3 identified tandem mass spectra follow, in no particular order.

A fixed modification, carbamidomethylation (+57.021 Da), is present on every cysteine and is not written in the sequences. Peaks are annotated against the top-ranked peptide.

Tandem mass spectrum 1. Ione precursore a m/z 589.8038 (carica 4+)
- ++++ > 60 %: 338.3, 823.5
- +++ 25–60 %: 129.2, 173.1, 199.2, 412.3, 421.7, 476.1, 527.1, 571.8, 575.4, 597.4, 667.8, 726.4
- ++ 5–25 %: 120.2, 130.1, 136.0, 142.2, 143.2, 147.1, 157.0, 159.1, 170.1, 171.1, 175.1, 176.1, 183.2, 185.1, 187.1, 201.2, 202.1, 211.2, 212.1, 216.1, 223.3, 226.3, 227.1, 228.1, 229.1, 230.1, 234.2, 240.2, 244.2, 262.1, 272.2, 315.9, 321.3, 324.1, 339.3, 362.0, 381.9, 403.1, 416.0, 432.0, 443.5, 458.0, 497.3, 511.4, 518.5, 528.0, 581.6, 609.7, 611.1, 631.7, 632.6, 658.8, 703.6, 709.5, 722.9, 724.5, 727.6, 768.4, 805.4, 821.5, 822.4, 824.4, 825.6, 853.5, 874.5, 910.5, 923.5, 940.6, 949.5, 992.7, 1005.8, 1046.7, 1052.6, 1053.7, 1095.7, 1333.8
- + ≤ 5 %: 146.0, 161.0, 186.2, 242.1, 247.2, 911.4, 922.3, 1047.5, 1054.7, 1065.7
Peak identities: 120.2 F immonium; 136.0 Y immonium; 175.1 y1+; 183.2 b2-H2O+; 201.2 b2+; 321.3 y2-NH3+; 338.3 y2+; 412.3 y7++; 527.1 b9++; 575.4 b10++; 597.4 y5+; 726.4 y6+; 805.4 y7-H2O+; 823.5 y7+; 824.4 y7+ isotope; 825.6 b7+; 910.5 y8+; 911.4 y8+ isotope; 1052.6 b9+; 1333.8 b12+
Sequence: ISKPFHDLNPIAISPESGDYR
Match confidence: very strong, 99%
Mods: none
Theoretical neutral mass: 2355.1859 Da
Explained intensity: 35%
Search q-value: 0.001
Taxon: Fusarium oxysporum
Observed mass: 2355.186 Da
Order not shown by the fragments: I1-S2, K3-D7, L8-N9, I11-A12, S17-D19

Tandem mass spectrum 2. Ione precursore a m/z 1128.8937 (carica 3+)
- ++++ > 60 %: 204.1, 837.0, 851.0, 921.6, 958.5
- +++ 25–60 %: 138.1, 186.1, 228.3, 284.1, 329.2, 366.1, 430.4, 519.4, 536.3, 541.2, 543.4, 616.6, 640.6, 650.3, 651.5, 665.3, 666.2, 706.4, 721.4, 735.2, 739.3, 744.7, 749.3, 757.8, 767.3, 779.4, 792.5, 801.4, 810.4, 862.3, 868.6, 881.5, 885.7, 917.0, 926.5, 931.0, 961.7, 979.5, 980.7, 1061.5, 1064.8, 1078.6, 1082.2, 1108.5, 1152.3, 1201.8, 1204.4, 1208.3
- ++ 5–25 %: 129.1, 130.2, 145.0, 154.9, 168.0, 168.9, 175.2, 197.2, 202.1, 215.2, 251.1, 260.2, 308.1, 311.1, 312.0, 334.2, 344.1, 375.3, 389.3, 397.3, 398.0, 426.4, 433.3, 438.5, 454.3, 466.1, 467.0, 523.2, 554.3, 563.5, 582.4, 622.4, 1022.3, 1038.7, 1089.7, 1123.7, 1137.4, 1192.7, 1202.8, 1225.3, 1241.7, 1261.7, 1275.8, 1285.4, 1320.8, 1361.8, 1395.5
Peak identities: 129.1 y1-H2O+; 260.2 y2+; 430.4 y4+; 536.3 b5-H2O+; 543.4 y5+; 554.3 b5+; 665.3 b13++; 735.2 y15++; 767.3 b7+; 979.5 b9+; 980.7 b9+ isotope; 1078.6 b10+; 1192.7 b12+; 1201.8 y12+; 1202.8 y12+ isotope
Sequence: EGDHDNVLVVGGHSDSVAAGPGINDDGSGIIGILK
Match confidence: strong, 90%
Mods: none
Theoretical neutral mass: 3383.6593 Da
Explained intensity: 16%
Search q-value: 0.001
Taxon: Fusarium oxysporum
Observed mass: 3383.659 Da
Order not shown by the fragments: E1-D5, N6-V7, L8-V9, S14-G20, P21-I23, N24-I30, G32-I33, L34-K35

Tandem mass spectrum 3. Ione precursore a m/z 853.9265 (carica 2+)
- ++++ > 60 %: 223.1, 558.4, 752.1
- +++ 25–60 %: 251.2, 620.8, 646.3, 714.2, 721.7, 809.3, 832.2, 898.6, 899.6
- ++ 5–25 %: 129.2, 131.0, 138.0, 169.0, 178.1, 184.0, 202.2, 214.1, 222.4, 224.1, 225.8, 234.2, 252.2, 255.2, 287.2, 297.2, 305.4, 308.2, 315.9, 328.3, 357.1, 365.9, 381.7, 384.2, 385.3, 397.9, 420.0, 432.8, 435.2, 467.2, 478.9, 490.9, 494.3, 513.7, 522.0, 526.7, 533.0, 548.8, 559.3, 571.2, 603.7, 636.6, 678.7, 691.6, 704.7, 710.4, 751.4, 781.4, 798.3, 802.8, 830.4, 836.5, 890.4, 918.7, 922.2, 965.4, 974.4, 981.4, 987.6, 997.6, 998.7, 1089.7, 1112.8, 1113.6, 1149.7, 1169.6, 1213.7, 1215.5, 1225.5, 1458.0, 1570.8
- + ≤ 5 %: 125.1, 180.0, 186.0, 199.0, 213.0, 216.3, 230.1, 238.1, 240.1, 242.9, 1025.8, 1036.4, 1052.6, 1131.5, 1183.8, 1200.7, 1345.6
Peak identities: 223.1 a2+; 234.2 b2-NH3+; 251.2 b2+; 308.2 b3+; 494.3 b5+; 558.4 y6+; 559.3 y6+ isotope; 710.4 b7+; 781.4 a8+; 809.3 b8+; 898.6 y10+; 899.6 y10+ isotope; 997.6 y11+; 998.7 y11+ isotope; 1131.5 b12-H2O+; 1149.7 b12+; 1213.7 y13+
Sequence: HIGGETDVPAGDIGVGGR
Match confidence: strong, 90%
Mods: none
Theoretical neutral mass: 1705.8384 Da
Explained intensity: 32%
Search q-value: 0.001
Taxon: Fusarium oxysporum
Observed mass: 1705.838 Da
Order not shown by the fragments: H1-I2, G4-E5, T6-D7, P9-D12, I13-R18

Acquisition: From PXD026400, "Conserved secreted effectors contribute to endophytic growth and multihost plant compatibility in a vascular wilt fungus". organism=Fusarium oxysporum f. sp. lycopersici 4287. Recorded for this sample: strain: 4287; extract: secreted proteins, 3 kDa cutoff concentrate, in-gel trypsin digest. Proteins were digested with trypsin. Instrument for these spectra: LTQ Orbitrap Elite. Fragment m/z values are accurate only to about 0.5.